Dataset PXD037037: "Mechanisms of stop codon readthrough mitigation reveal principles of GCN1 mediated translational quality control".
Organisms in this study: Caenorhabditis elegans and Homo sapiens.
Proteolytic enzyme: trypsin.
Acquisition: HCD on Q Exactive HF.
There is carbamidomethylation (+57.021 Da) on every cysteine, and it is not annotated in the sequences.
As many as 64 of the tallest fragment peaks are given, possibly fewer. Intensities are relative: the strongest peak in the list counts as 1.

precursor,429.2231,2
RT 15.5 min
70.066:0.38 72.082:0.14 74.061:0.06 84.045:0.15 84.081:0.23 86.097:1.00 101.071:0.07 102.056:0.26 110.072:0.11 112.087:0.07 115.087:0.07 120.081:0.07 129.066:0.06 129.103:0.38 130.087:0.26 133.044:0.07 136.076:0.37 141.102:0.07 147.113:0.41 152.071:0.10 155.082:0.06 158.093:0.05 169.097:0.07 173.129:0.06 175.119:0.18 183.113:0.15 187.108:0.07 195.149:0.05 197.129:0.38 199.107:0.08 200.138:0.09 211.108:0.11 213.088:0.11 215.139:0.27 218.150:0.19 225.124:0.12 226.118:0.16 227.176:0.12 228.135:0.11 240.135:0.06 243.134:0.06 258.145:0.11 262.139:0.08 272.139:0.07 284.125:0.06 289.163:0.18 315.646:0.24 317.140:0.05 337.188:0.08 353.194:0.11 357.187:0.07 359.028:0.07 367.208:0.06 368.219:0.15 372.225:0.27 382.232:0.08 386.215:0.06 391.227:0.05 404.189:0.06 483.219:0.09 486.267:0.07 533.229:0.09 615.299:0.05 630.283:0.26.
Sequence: ELENPQK - highly likely, 90%
PTMs: none; Elemental formula: C36H60N10O14; Precursor mass error: +3.0 ppm; Protein: CDK5RAP3 protein homolog (cdkr-3, Q9U2Y2); Measured neutral mass: 856.432 Da; Stretches of unproven order: E1-L2, P5-Q6
Ion assignments:
70.066	P immonium
84.045	E-H2O immonium
84.081	K-NH3 immonium
86.097	L/I immonium
101.071	Q immonium
102.056	a_1
129.103	y_1-H2O
130.087	y_1-NH3
147.113	y_1
215.139	a_2
225.124	b_2-H2O
243.134	b_2
258.145	y_2-NH3
372.225	y_3
486.267	y_4